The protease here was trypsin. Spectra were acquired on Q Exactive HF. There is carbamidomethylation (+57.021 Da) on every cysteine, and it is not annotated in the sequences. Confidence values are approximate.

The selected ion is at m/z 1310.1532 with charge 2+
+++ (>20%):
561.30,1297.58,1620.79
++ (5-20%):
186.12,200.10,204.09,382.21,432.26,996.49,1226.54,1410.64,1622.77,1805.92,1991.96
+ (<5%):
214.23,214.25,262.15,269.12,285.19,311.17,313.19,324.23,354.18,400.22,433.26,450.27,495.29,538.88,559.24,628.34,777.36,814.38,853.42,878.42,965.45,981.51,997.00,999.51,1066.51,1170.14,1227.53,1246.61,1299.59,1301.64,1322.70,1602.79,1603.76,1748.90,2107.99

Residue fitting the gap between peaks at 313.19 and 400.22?
The gap amounts to 87.03; the matching residue is serine (S) at residue mass 87.03.

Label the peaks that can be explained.
  186.12 int(GK)
  200.10 b3+
  262.15 y2+
  285.19 a4+
  313.19 b4+
  382.21 b5-H2O+
  400.22 b5+
  432.26 y4+
  495.29 b6-H2O+
  561.30 y5+
  628.34 b7+
  777.36 y7+
  814.38 b9+
  853.42 b10-H2O+
  878.42 y8+
  965.45 y9+
  981.51 b11-H2O+
  996.49 y19++
  999.51 b11+
  1066.51 y10+
  1226.54 y11+
  1297.58 y12+
  1301.64 p-NH3++
  1410.64 y13+
  1602.79 y15-H2O+
  1603.76 y15-NH3+
  1620.79 y15+
  1748.90 y16+
  1805.92 y17+
  1991.96 y19+

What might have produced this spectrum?
* GAALSLDGEGKPIIACTSTTDEGISR: 99%

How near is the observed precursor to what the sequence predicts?
Since the calculated m/z is 1310.1502, the error works out to +2.3 ppm.

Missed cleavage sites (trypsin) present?
No, none.

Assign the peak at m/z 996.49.
mz=996.49; ion=y19++; description=the last 19 residues (GEGKPIIACTSTTDEGISR), charge 2+

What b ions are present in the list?
b3, b4, b5, b7, b9 and b11.